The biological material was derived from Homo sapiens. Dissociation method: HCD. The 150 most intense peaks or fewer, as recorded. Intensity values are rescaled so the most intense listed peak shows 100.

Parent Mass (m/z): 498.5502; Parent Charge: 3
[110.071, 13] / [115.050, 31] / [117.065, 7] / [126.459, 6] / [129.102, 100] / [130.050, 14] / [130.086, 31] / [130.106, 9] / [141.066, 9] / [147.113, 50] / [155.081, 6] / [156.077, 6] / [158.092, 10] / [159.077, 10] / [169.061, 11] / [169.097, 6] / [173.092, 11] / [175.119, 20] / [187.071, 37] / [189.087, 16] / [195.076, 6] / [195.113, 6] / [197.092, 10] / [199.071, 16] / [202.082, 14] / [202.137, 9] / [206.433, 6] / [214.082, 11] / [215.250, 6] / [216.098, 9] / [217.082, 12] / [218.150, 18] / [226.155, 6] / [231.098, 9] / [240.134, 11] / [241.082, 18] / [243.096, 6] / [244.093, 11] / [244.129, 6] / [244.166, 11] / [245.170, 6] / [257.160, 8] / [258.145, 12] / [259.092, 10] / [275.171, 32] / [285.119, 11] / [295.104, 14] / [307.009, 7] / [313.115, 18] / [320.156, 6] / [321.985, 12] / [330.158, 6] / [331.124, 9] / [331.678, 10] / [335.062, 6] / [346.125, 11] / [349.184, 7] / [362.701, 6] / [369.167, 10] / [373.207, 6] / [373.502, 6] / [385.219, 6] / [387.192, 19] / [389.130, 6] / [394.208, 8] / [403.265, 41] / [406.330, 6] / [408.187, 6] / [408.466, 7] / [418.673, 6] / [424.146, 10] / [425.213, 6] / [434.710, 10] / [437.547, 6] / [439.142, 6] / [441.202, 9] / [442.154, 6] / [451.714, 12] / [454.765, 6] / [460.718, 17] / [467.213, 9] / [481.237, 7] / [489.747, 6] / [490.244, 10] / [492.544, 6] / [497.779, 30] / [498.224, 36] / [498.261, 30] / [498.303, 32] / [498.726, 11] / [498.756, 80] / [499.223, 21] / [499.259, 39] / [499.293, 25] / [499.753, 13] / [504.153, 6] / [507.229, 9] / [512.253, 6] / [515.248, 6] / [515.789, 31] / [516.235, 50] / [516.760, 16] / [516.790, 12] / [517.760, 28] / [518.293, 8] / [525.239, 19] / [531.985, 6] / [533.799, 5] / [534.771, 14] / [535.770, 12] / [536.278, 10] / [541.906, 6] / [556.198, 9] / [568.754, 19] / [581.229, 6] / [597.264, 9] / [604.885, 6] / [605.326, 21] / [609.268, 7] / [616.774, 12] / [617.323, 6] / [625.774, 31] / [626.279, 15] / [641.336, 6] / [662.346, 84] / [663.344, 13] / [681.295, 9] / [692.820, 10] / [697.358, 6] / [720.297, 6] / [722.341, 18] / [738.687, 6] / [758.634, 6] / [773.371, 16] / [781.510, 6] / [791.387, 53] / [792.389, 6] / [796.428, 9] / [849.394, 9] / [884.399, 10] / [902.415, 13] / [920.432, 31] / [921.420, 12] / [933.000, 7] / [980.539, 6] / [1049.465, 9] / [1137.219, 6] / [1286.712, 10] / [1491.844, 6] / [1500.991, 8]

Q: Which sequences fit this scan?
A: GGEGGSEEEGSDKGAK
Assignment confidence: high
Close rivals: n/a

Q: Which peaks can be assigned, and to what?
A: 129.102 is y1-H2O; 662.346 is y7; 791.387 is y8; 516.235 is y10-H2O 2+; 147.113 is y1; 403.265 is y4; 187.071 is int. GE; 275.171 is y3; 625.774 is y13 2+; 920.432 is y9; 130.086 is y1-NH3; 115.050 is b2; 605.326 is y6; 568.754 is y11 2+; 525.239 is y10 2+; 387.192 is y8-H2O 2+; 218.150 is y2; 241.082 is int. EE-H2O; 460.718 is y9 2+; 189.087 is int. SE-CO; 773.371 is y8-H2O; 199.071 is int. SE-H2O; 626.279 is y13 2+ 13C; 202.082 is int. GGS; 663.344 is y7 13C; 902.415 is y9-H2O; 258.145 is y3-NH3; 451.714 is y9-H2O 2+; 616.774 is y13-H2O 2+; 217.082 is int. SE; 169.061 is int. GE-H2O; 346.125 is int. SEE; 244.093 is b3; 159.077 is int. GE-CO; 331.678 is y7 2+; 259.092 is int. EE; 130.106 is y1-H2O 13C; 597.264 is y12 2+; 202.137 is y4 2+; 216.098 is a3; 231.098 is int. EE-CO; 1049.465 is y10; 331.124 is int. EGGS; 556.198 is b7-H2O; 681.295 is y14-H2O 2+; 257.160 is y3-H2O; 518.293 is y5; 389.130 is int. EGSD; 792.389 is y8 13C; 244.129 is int. DK; 492.544 is parent-H2O 3+

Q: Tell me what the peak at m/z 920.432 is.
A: Ion y9 is the peak at m/z 920.432: the last 9 residues (EEGSDKGAK), charge 1+.

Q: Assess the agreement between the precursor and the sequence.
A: The theoretical m/z is 498.5499, which gives an error of +0.7 ppm.

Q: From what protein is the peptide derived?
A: Neurofilament medium polypeptide (NEFM, P07197), residues 778 to 793.

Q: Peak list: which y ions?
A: y1, y2, y3, y4, y5, y6, y7, y8, y9, y10, y11, y12 and y13.